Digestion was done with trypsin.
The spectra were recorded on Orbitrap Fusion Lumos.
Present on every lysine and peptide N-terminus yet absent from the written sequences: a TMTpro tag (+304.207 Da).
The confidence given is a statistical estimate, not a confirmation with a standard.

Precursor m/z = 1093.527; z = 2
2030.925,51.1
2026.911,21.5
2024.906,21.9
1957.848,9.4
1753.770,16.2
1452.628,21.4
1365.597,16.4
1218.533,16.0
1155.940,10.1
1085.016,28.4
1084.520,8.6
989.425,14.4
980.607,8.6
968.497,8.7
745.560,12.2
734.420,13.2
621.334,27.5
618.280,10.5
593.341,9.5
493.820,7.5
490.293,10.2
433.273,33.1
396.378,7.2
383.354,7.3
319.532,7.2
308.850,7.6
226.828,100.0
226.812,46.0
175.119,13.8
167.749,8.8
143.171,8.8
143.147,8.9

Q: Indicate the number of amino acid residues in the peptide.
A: 16 residues in total.

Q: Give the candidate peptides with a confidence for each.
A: QGMISFTQQNEQEADR (confidence 0.99)

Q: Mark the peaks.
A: b1 at 433.273, p-NH3(2+) at 1085.016, b3 at 621.334, y12 at 1452.628, y11 at 1365.597, y15 at 1753.770, y10 at 1218.533, y8 at 989.425, y1 at 175.119, b4 at 734.420, y5 at 618.280, b2 at 490.293, a3 at 593.341, p-H2O(2+) at 1084.520